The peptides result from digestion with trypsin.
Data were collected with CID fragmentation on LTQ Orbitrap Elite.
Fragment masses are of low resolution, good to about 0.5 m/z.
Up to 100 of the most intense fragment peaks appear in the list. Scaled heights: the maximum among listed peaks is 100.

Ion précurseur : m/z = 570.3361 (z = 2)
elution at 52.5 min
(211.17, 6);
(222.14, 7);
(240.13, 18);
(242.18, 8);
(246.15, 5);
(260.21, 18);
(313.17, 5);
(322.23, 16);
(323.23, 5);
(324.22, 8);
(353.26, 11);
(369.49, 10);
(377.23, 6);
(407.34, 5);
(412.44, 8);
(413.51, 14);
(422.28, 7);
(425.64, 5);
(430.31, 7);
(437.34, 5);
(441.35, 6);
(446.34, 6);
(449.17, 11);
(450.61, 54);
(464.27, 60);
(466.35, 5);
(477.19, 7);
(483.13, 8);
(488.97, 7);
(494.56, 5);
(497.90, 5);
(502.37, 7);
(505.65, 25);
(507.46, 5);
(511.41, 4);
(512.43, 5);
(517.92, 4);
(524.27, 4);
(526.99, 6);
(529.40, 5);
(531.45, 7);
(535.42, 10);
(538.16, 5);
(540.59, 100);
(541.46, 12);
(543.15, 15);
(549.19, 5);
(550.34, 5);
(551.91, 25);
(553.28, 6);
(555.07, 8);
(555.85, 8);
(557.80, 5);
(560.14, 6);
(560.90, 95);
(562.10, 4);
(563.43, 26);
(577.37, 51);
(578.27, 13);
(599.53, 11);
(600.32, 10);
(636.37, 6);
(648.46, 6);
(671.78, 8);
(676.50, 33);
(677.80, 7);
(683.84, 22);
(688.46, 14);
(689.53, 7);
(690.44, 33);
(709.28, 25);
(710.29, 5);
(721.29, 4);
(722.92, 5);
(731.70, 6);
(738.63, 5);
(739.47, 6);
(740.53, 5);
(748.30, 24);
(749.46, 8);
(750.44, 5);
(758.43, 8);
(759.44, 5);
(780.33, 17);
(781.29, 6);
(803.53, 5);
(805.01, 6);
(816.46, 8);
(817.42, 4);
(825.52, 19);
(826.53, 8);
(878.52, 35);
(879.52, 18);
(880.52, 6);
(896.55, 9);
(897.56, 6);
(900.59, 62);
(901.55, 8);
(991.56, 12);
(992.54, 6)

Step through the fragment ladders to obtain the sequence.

Precursor m/z 570.3361 at 2+ works out to 1138.658 Da neutral mass.

The y-ion series, read from the C-terminus, with a start of 19.018 (water plus a proton):
y2 246.15: +227.13 = tentatively A + R, or K/Q + V, or L/I + N, order unknown
y3 377.23: +131.08 = M
y4 464.27: +87.04 = S
y5 577.37: +113.10 = L/I
y6 690.44: +113.07 = L/I
y7 803.53: +113.09 = L/I
y8 900.59: +97.06 = P
The gap from the last y ion to the whole peptide (MH+) is 239.07, which corresponds to a stretch of undetermined residues

Start at 1.007 (a proton) and follow the b series from the N-terminus:
b(n) 240.13: +239.12 = a stretch of undetermined residues
b(n) 563.43: +323.30 = tentatively H + W, order unknown
b(n) 676.50: +113.07 = L/I

That gives [gap 239.12]PLLLSM[gap 227.13]; these steps do not settle the rest. I and L are not distinguished.

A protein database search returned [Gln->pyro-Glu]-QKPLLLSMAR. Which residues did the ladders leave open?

The gap of 239.12 is [Gln->pyro-Glu]-QK, calculated 239.127.
The gap of 227.13 is AR, calculated 227.138.
Its calculated mass is 1138.653 Da, and the precursor gives 1138.658.

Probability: 0.99
Labelled peaks: 560.90 [precursor-H2O++] | 900.59 [y8] | 464.27 [y4] | 577.37 [y5] | 676.50 [b6] | 690.44 [y6] | 563.43 [b5] | 240.13 [b2] | 578.27 [y5 isotope] | 535.42 [a5] | 901.55 [y8 isotope] | 222.14 [b2-H2O] | 422.28 [a4] | 377.23 [y3] | 246.15 [y2] | 803.53 [y7]